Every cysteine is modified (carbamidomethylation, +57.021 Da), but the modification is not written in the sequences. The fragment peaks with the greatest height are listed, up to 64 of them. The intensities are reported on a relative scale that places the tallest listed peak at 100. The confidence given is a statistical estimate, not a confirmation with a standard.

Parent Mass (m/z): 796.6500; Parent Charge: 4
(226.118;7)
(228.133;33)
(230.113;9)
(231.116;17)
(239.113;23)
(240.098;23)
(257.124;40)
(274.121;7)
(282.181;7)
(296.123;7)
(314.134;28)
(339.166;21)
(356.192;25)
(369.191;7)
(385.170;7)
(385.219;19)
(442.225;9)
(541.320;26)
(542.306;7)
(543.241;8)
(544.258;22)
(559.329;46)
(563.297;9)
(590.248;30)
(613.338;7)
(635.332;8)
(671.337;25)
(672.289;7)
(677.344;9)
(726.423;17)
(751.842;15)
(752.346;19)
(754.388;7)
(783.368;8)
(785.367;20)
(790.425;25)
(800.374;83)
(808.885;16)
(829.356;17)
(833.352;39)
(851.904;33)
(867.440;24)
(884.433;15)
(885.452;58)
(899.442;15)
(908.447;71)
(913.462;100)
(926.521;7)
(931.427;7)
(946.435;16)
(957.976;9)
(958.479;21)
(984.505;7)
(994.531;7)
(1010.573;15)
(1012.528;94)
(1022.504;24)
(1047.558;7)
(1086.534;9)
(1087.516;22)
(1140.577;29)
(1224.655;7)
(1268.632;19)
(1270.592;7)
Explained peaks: {"559.33": "y4", "885.45": "y7", "1087.52": "y9", "544.26": "y9^2", "751.84": "y13^2", "851.90": "y15^2", "908.45": "y16^2", "957.98": "y17^2", "1022.50": "y18^2", "1086.53": "y19^2", "442.23": "b4", "671.34": "b6", "800.37": "b7", "913.46": "b8", "1012.53": "b9", "1140.58": "b10", "541.32": "y4-18", "542.31": "y4-17", "754.39": "y6-17", "867.44": "y7-18", "899.44": "y16-18^2", "994.53": "b9-18", "228.13": "internal-VQ", "230.11": "internal-TQ", "296.12": "internal-PSE-18", "314.13": "internal-PSE", "385.22": "internal-DLR", "543.24": "internal-PSETQ", "752.35": "y13^2+i"}
Leading candidate: KPSETQELVQQ[+0.9840]VLSLATQDSDNPDLRDR - 85%
Mods: deamidation on Q11
Molecular formula: C132H219N39O52
Calculated monoisotopic mass: 3182.5691 Da
Precursor mass error: +0.6 ppm
Matched intensity: 62%
Bonds covered: 13 of 27
From protein: AP-2 complex subunit beta (AP2B1, P63010)
Residues: 495-522
Observed mass: 3182.571 Da

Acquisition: Organism: Homo sapiens. Recorded for this sample: material: cultured cells; fraction: HILIC fraction 14. Digest: trypsin. The data were collected using HCD fragmentation.